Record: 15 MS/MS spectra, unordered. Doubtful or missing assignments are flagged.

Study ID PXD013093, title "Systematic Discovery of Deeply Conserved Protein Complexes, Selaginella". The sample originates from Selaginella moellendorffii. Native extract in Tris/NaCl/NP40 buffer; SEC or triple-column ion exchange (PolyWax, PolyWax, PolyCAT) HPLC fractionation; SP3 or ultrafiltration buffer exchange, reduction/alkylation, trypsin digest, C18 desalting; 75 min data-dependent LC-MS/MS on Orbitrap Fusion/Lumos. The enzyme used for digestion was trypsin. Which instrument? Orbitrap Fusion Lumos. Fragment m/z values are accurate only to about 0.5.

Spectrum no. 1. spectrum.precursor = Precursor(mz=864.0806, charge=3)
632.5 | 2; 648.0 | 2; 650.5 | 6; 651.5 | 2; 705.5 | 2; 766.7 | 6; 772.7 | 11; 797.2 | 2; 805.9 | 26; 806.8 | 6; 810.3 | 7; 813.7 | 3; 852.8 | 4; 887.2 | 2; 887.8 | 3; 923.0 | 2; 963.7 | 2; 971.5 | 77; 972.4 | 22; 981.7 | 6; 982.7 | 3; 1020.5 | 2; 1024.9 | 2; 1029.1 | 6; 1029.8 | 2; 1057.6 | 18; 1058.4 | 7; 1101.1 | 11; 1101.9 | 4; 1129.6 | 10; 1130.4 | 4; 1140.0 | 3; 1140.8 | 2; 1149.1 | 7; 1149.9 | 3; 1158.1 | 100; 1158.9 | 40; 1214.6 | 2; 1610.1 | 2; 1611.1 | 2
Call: YLGGSGDPAYPGGIFNPFGFGKDEK
Reliability: 90%
Annotated peaks:
mz,ion
650.5,b7
651.5,b7 isotope
805.9,y15^2+
887.2,y16^2+

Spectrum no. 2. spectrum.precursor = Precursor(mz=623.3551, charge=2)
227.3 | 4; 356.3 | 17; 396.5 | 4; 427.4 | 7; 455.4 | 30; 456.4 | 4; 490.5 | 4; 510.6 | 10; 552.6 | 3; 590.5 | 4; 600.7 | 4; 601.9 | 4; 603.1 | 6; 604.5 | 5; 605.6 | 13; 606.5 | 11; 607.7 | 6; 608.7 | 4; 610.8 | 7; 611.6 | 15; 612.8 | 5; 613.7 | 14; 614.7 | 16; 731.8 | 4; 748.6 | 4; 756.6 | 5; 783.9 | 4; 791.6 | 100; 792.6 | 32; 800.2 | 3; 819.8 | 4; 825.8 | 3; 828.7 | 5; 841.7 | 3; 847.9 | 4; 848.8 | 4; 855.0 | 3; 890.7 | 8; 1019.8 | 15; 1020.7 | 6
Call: LIEVPGFPAFR
Reliability: 95%
Annotated peaks:
mz,ion
227.3,b2
356.3,b3
396.5,y7^2+
427.4,a4
455.4,b4
456.4,b4 isotope
490.5,y4
510.6,y9^2+
552.6,b5
614.7,prec-H2O^2+
756.6,b7
791.6,y7
792.6,y7 isotope
890.7,y8
1019.8,y9
1020.7,y9 isotope

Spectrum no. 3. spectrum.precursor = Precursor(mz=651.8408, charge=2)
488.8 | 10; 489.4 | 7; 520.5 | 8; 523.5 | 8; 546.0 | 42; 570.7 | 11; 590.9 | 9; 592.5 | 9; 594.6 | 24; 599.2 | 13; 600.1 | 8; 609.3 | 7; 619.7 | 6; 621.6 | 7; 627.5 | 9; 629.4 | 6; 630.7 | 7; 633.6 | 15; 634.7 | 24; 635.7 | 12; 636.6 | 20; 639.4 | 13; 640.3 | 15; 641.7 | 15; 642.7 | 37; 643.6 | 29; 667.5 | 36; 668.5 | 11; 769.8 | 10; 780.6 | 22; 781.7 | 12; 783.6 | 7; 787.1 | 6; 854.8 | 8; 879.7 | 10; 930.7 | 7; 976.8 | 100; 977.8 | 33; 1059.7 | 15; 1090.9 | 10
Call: DPNPVIFFEPK
Reliability: 99%
Annotated peaks:
mz,ion
520.5,y4
523.5,b5
546.0,y9^2+
594.6,y10^2+
636.6,b6
642.7,prec-H2O^2+
667.5,y5
668.5,y5 isotope
780.6,y6
781.7,y6 isotope
783.6,b7
879.7,y7
930.7,b8
976.8,y8
977.8,y8 isotope
1059.7,b9
1090.9,y9

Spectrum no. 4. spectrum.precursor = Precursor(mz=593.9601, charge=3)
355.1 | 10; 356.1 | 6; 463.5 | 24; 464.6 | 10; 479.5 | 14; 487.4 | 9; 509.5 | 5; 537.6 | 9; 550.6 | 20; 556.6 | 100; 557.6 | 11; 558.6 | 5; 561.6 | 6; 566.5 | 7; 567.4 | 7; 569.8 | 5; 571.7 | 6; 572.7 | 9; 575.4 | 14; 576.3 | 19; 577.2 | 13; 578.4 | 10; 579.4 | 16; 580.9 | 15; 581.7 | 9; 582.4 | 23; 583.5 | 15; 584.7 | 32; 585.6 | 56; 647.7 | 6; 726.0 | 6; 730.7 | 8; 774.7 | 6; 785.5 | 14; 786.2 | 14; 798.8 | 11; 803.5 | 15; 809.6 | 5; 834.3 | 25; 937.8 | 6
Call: IPGQEEFVGDLHHSSK
Reliability: 90%
Annotated peaks:
mz,ion
479.5,b9^2+
487.4,b13^3+
556.6,y15^3+
584.7,b11-H2O^2+
730.7,b13^2+
785.5,y14^2+
834.3,y15^2+

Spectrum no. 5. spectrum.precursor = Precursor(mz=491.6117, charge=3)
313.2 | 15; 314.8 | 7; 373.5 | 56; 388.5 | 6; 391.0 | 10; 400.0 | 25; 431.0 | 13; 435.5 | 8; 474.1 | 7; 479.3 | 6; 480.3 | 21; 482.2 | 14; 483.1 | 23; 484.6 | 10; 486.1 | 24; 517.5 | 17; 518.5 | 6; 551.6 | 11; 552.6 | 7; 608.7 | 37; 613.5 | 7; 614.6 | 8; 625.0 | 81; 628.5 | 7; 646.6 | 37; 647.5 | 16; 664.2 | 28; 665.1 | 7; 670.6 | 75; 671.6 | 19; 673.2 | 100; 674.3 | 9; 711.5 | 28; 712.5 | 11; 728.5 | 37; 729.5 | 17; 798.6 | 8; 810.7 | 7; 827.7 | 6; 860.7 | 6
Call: KELLEDVEELKK
Reliability: 99%
Annotated peaks:
mz,ion
373.5,y6^2+
388.5,y3
431.0,y7^2+
484.6,b4
517.5,y4
518.5,y4 isotope
608.7,y10^2+
613.5,b5
628.5,y5-H2O
646.6,y5
647.5,y5 isotope
664.2,b11^2+ or y11-H2O^2+
673.2,y11^2+
728.5,b6
729.5,b6 isotope
827.7,b7
860.7,y7

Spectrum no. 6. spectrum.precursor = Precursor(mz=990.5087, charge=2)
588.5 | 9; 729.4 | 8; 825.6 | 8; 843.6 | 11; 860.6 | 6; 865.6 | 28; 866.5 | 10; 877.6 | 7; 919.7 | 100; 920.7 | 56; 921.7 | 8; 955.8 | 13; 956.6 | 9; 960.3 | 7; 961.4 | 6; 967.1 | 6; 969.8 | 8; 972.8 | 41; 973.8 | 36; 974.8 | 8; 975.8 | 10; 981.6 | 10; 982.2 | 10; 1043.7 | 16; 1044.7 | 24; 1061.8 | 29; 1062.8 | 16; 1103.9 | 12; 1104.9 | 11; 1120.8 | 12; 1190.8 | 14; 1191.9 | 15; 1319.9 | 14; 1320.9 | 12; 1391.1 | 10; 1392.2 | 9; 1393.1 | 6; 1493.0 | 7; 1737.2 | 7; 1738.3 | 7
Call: QVNFTAESLAPYAGSSLPK
Reliability: 90%
Annotated peaks:
mz,ion
588.5,y6
860.6,b8-NH3
877.6,b8
919.7,y9
920.7,y9 isotope
972.8,b9-H2O or y10-H2O
981.6,prec-H2O^2+
1043.7,b10-H2O
1044.7,b10-NH3
1061.8,b10
1062.8,b10 isotope
1103.9,y11
1190.8,y12
1319.9,y13
1320.9,y13 isotope
1391.1,y14
1392.2,y14 isotope
1737.2,b17
1738.3,b17 isotope

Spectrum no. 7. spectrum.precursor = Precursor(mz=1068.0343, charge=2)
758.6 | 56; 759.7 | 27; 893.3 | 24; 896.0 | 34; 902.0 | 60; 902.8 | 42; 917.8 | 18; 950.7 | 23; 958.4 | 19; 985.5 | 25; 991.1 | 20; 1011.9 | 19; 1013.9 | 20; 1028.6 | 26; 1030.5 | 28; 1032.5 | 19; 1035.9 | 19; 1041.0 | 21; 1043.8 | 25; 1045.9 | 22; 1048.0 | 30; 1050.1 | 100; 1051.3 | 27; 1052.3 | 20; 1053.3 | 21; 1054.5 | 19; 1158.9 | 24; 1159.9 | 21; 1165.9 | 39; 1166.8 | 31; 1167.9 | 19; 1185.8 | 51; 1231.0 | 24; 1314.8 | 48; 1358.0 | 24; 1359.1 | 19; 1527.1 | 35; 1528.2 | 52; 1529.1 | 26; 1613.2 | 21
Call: YLFGVQIEPADGMAPVWNK
Reliability: 60%
Annotated peaks:
mz,ion
950.7,b8
1048.0,b9
1185.8,y11
1314.8,y12

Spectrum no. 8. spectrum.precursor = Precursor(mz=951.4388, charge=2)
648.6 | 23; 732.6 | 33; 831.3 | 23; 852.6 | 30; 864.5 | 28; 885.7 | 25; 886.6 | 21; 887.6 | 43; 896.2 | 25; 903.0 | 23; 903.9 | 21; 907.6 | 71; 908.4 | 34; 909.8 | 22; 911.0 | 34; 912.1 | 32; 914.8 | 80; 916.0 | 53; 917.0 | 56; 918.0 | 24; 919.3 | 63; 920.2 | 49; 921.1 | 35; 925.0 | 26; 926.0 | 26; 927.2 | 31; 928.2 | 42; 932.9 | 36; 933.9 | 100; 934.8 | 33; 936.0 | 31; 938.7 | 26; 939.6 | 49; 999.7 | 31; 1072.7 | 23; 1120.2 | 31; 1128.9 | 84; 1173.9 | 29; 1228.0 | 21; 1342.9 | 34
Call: ELTSEDVEM(ox)GFDITATK
Reliability: 90%
Annotated peaks:
mz,ion
648.6,y6
852.6,y8
885.7,b8-H2O
999.7,y9
1128.9,y10
1228.0,y11
1342.9,y12

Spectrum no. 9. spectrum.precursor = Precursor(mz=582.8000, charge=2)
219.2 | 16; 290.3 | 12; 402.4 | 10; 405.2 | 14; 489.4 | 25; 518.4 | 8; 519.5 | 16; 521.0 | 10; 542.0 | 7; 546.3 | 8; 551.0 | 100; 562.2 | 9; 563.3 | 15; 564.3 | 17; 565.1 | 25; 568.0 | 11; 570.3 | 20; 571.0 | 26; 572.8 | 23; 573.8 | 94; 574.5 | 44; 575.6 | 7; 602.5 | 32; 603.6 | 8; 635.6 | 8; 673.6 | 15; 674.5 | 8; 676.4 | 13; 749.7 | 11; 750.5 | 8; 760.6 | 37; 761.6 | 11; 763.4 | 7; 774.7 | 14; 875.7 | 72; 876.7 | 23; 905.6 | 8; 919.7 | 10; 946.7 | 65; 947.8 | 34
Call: M(ox)AADSALSGVVK
Reliability: 99%
Annotated peaks:
mz,ion
219.2,b2
290.3,b3
402.4,y4
405.2,b4
489.4,y5
563.3,b6
573.8,prec-H2O^2+
602.5,y6
603.6,y6 isotope
673.6,y7
674.5,y7 isotope
676.4,b7
760.6,y8
761.6,y8 isotope
763.4,b8
875.7,y9
876.7,y9 isotope
946.7,y10
947.8,y10 isotope

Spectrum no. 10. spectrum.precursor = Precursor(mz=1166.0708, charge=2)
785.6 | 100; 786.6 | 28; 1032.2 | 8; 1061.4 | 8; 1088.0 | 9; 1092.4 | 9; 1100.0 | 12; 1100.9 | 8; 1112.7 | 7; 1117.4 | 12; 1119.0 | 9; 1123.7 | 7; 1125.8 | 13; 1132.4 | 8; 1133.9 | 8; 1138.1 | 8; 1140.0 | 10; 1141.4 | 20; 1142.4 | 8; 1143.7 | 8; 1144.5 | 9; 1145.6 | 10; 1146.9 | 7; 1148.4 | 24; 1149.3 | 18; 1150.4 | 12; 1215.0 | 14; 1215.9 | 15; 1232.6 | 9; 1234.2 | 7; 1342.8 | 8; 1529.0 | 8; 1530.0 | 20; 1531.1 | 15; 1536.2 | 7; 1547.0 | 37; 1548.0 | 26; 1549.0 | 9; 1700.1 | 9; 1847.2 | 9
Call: SAGIGVFGNDAQDTNVPVEVWR
Reliability: 90%
Annotated peaks:
mz,ion
785.6,y6
1100.0,y9
1100.9,y9 isotope
1215.0,y10
1215.9,b13-NH3
1232.6,b13
1342.8,y11
1530.0,b16-NH3
1531.1,b16-NH3 isotope
1547.0,b16
1548.0,b16 isotope
1700.1,y15
1847.2,y16

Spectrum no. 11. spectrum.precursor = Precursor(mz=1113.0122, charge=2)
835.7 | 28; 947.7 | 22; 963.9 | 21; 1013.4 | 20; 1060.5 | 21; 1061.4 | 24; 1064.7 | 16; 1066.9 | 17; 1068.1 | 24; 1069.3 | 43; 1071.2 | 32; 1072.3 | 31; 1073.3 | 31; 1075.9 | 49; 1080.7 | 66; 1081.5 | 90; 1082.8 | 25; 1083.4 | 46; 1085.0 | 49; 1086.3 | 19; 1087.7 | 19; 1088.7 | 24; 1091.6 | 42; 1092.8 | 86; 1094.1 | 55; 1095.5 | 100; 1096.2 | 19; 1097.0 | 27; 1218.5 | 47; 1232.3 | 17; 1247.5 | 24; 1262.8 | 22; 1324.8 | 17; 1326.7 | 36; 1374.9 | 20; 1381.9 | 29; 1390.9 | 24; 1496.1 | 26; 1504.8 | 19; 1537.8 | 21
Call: AEINSGSANGTM(ox)IQNM(ox)IQEGK
Reliability: 90%
Annotated peaks:
mz,ion
835.7,y7
963.9,y8
1013.4,y19^2+
1262.8,b13
1324.8,y11
1381.9,y12
1390.9,b14
1496.1,y13
1504.8,b15

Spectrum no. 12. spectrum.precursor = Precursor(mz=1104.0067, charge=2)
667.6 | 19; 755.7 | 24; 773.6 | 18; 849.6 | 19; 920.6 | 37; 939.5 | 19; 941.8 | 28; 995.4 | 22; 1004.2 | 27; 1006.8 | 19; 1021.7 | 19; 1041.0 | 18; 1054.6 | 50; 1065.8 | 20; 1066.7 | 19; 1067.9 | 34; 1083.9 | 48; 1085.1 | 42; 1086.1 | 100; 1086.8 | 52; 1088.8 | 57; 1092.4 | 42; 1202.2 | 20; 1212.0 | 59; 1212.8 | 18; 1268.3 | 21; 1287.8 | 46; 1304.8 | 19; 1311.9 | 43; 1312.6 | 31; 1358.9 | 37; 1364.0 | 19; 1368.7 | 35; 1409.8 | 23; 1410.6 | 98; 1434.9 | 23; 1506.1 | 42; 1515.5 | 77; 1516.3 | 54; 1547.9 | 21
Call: (pyro)-QQDAFEFFQYFLEQVER
Reliability: 90%
Annotated peaks:
mz,ion
755.7,y6-H2O
773.6,y6
849.6,b7
920.6,y7
1065.8,y8-H2O
1083.9,y8
1212.0,y9
1212.8,y9 isotope
1287.8,b10
1358.9,y10
1434.9,b11
1506.1,y11
1547.9,b12

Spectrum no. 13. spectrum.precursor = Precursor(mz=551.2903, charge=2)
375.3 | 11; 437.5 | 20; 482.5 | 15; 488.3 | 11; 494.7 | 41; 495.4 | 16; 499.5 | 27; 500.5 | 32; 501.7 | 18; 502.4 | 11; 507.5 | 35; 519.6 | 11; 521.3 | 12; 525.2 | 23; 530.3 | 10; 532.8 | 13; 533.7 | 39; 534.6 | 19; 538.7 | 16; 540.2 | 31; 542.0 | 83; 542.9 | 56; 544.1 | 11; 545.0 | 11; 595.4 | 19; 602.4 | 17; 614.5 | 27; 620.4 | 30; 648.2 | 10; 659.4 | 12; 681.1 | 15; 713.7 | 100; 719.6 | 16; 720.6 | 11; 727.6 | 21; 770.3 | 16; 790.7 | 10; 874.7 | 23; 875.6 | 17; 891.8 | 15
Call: NLM(ox)LNPEVR
Reliability: 98%
Annotated peaks:
mz,ion
375.3,b3
482.5,y4-H2O
494.7,y8^2+
500.5,y4
542.0,prec-H2O^2+
602.4,b5
614.5,y5
727.6,y6
874.7,y7

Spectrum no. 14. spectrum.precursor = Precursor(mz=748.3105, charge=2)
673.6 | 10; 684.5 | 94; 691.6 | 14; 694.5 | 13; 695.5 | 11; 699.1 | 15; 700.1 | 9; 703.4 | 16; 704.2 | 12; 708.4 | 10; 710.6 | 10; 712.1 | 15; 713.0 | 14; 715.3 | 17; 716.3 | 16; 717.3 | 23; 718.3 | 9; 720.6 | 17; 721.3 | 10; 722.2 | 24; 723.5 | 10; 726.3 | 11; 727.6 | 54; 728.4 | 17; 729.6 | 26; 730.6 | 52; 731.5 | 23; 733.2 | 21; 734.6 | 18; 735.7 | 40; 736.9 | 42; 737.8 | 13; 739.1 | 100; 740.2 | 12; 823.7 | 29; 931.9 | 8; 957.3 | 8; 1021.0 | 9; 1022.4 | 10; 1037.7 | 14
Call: AEEEDVEM(ox)AEEAK
Reliability: 90%
Annotated peaks:
mz,ion
673.6,b6
694.5,y6
739.1,prec-H2O^2+
823.7,y7
1037.7,y9

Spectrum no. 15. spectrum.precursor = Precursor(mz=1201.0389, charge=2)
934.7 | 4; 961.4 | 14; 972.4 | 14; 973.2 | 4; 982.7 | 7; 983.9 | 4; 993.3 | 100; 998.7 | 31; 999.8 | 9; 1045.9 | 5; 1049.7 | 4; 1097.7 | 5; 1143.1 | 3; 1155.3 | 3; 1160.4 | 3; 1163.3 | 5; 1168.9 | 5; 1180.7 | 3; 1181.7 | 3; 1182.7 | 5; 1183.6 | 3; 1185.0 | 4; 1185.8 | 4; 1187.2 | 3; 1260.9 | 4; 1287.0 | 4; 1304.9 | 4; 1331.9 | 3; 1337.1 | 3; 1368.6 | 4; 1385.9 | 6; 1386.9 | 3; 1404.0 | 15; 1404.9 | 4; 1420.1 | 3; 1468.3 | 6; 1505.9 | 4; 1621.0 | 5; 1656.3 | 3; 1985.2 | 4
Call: SESLPPGIDNMYVPSDETFM(ox)R
Reliability: 90%
Annotated peaks:
mz,ion
982.7,a10
993.3,y17^2+
998.7,y8
999.8,y8 isotope
1049.7,y18^2+
1097.7,y9
1260.9,y10
1304.9,b12
1385.9,b13-H2O
1404.0,b13
1404.9,b13 isotope
1505.9,y12
1621.0,y13
1985.2,y17